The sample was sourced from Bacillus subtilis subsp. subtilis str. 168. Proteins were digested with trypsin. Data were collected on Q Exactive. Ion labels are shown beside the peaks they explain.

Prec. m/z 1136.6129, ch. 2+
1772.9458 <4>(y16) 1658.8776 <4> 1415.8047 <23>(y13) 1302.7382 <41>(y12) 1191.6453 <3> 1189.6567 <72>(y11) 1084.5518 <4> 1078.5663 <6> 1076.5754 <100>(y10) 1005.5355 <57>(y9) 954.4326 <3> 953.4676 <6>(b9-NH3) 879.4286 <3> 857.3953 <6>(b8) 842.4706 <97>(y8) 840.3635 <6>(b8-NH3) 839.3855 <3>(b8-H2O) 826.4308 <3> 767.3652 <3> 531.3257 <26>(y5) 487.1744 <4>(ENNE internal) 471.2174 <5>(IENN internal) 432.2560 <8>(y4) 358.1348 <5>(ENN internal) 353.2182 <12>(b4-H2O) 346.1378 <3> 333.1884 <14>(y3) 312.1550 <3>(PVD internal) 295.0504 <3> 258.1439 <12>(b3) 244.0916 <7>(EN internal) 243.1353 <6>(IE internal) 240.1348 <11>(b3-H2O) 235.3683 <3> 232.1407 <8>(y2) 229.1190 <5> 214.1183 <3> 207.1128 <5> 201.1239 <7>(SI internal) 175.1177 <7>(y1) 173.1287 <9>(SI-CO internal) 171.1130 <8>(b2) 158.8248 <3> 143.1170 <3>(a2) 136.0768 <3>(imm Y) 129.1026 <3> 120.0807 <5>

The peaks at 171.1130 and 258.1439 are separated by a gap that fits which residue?
The two peaks differ by 87.0309; this matches serine (S), residue mass 87.0320.

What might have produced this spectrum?
#1 AVSIENNELLIAYPVDVVTGR	confident, 99%

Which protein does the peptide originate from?
Uncharacterized protein YpfA (ypfA, P38491), residues 25 to 45.